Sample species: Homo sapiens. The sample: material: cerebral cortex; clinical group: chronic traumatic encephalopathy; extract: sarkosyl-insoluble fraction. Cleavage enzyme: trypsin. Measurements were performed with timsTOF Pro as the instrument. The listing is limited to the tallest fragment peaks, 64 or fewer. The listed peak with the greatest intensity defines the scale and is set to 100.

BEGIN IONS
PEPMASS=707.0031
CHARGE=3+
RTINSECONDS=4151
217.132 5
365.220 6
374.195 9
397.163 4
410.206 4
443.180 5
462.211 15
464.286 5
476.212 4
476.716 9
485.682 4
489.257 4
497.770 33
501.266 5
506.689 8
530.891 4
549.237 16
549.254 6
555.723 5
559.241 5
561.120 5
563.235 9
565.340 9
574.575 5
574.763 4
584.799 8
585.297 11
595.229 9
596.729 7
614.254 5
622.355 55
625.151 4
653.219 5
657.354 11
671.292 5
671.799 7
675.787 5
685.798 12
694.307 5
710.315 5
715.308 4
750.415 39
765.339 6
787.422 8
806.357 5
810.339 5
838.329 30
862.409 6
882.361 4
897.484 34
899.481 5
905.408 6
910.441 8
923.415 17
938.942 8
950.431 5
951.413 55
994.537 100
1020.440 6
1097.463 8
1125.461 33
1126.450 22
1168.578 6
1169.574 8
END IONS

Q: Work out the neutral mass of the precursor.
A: That works out to 2117.987 Da: (m/z − 1.00728) × 3.

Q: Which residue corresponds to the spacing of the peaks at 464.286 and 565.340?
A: The residue mass of threonine (T) is 101.048, which matches the gap of 101.054.

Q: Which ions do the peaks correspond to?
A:
365.220 y3
464.286 y4
565.340 y5
622.355 y6
750.415 y7
897.484 y8
994.537 y9
497.770 y9 2+
1168.578 y10
584.799 y10 2+
838.329 b7
951.413 b8
476.212 b8 2+
1125.461 b9
563.235 b9 2+
489.257 y9-NH3 2+
810.339 a7
923.415 a8
1097.463 a9
585.297 y10 2+ 13C
1169.574 y10 13C

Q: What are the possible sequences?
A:
1. GWGPHC[+71.0371]EIC[+71.0371]PFQGTVAFK - 99%